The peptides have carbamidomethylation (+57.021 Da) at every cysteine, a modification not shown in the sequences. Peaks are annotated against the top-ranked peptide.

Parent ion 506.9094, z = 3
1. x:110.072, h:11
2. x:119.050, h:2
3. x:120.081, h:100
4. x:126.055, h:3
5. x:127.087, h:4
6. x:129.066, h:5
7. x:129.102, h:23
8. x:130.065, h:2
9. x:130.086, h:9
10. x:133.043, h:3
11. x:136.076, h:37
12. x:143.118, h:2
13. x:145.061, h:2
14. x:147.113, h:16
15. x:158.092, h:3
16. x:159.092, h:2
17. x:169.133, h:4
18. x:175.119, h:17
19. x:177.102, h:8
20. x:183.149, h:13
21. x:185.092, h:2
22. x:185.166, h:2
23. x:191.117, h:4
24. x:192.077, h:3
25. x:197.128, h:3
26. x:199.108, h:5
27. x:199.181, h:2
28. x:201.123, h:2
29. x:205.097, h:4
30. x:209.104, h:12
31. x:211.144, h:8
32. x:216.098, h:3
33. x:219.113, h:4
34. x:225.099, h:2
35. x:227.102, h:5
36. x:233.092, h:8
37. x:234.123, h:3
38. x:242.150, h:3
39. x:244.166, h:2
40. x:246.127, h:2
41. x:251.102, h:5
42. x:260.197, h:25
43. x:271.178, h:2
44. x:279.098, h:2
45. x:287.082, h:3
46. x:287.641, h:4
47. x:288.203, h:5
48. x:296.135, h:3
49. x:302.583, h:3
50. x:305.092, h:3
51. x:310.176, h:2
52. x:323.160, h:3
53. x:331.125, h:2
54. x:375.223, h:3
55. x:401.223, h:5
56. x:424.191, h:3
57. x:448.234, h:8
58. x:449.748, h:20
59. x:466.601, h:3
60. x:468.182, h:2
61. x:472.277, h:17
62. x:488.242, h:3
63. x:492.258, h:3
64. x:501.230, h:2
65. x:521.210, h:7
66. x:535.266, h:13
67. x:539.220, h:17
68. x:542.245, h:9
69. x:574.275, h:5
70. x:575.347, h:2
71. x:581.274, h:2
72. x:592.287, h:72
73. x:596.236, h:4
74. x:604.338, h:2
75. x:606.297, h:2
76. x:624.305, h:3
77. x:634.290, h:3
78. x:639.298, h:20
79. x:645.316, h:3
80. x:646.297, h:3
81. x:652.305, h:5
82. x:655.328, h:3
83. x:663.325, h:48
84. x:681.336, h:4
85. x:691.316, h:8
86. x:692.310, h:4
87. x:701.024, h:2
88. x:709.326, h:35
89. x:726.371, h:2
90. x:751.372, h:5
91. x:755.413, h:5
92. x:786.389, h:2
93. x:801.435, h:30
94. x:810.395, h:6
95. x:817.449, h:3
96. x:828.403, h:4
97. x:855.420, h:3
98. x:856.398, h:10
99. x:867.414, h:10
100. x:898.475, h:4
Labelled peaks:
* 175.119 = y1
* 288.203 = y2
* 448.234 = y3
* 535.266 = y4
* 592.287 = y5
* 663.325 = y6
* 810.395 = y7
* 867.414 = y8
* 209.104 = b2
* 296.135 = b3
* 424.191 = b4
* 539.220 = b5
* 652.305 = b6
* 709.326 = b7
* 856.398 = b8
* 158.092 = y1-NH3
* 271.178 = y2-NH3
* 574.275 = y5-H2O
* 287.641 = y5-H2O^2+
* 645.316 = y6-H2O
* 646.297 = y6-NH3
* 323.160 = y6-H2O^2+
* 521.210 = b5-H2O
* 634.290 = b6-H2O
* 691.316 = b7-H2O
* 681.336 = a7
* 828.403 = a8
* 501.230 = precursor-NH3^3+
* 129.066 = int. AG
* 145.061 = int. GS
* 177.102 = int. GF-CO
* 191.117 = int. FA-CO
* 205.097 = int. GF
* 216.098 = int. SQ
* 219.113 = int. FA
* 225.099 = int. HS
* 287.082 = int. GSC-H2O
* 305.092 = int. GSC
* 331.125 = int. SQD
* 468.182 = int. HSQD
* 110.072 = immonium H
* 120.081 = immonium F
* 133.043 = immonium C(cam)
Rank 1: AHSQDLGFAGSCIR [very strong]
Modifications: only the fixed ones | Calculated monoisotopic mass: 1517.7045 Da | Mass error: +1.2 ppm | Explained intensity: 56% | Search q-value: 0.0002 | Source protein: Collagen IV NC1 domain-containing protein (GEV33_008998, A0A8J6HG47) | Location: 1287-1300 | Taxon: Tenebrio molitor | Neutral mass: 1517.706 Da | Stretches of unproven order: A1-H2

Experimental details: This sample is of Tenebrio molitor origin. The peptides come from proteins digested with trypsin. Instrument: Q Exactive HF, HCD.